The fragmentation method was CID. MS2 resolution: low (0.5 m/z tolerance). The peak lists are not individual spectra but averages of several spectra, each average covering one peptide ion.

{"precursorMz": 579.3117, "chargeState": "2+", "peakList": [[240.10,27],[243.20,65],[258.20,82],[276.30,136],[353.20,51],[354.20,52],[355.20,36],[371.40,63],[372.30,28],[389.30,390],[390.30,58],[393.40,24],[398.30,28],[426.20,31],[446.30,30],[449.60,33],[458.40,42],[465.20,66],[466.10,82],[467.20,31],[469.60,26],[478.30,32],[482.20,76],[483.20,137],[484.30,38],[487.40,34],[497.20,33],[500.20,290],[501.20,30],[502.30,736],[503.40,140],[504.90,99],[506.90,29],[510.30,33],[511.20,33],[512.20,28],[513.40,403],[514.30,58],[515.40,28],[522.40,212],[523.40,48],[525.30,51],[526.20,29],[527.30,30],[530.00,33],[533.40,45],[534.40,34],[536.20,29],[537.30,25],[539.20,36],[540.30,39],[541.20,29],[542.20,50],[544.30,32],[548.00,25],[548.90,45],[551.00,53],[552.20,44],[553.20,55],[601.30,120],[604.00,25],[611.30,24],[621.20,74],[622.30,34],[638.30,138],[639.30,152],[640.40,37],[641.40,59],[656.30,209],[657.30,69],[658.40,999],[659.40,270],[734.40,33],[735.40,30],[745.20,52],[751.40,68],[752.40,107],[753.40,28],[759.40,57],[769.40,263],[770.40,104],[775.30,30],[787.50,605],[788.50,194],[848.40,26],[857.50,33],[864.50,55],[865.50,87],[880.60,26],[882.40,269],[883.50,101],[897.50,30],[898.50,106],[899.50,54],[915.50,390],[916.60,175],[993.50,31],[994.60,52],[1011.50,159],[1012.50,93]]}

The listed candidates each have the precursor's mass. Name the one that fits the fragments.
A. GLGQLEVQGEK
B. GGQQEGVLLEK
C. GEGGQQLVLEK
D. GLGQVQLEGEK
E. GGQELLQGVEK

Choice B (GGQQEGVLLEK). b and y ions matched: 6 for A, 17 for B, 8 for C, 5 for D and 10 for E.

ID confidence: secure, 99%
What each peak is:
ion	m/z
y2-H2O	258.20
y2	276.30
b4-H2O	353.20
b4-NH3	354.20
y3	389.30
y3 M+1	390.30
b5-H2O	482.20
b5-NH3	483.20
b5	500.20
b5 M+1	501.20
y4	502.30
y4 M+1	503.40
y9-H2O(2+)	513.40
y9(2+)	522.40
b6-H2O	539.20
y5	601.30
b7-H2O	638.30
b7-NH3	639.30
y6-NH3	641.40
b7	656.30
b7 M+1	657.30
y6	658.40
y6 M+1	659.40
b8-H2O	751.40
b8-NH3	752.40
b8-NH3 M+1	753.40
b8	769.40
y7	787.50
y7 M+1	788.50
b9-H2O	864.50
b9-NH3	865.50
b9	882.40
b9 M+1	883.50
y8-H2O	897.50
y8-NH3	898.50
y8-NH3 M+1	899.50
y8	915.50
y8 M+1	916.60
b10-H2O	993.50
b10	1011.50
b10 M+1	1012.50